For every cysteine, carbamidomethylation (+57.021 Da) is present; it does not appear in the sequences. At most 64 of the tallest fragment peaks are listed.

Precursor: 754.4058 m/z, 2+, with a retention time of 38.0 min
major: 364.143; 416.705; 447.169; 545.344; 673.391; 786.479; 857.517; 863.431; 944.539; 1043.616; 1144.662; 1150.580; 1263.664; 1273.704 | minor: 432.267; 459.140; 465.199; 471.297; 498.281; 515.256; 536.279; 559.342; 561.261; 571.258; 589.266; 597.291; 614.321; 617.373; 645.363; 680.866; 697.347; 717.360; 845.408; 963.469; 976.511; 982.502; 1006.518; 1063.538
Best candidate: YAETVSALNEVLAK, near certain, 99%
Calculated mass: 1506.7930 Da
Precursor neutral mass: 1506.797 Da
Cleavage: one end was not made by the enzyme
Order taken from the database: Y1-A2, E10-K14
Peak assignments: 944.539 (y9), 1144.662 (y11), 1043.616 (y10), 1273.704 (y12), 857.517 (y8), 786.479 (y7), 673.391 (y6), 465.199 (b4), 559.342 (y5)

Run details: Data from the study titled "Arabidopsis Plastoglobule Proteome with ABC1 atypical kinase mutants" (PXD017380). The sample derives from Arabidopsis thaliana. Recorded for this sample: strain: Col-0; time: 2.5 weeks growth; medium: soil, 16 hour photoperiod. Proteolysis: trypsin. Note that the instrument was Q Exactive.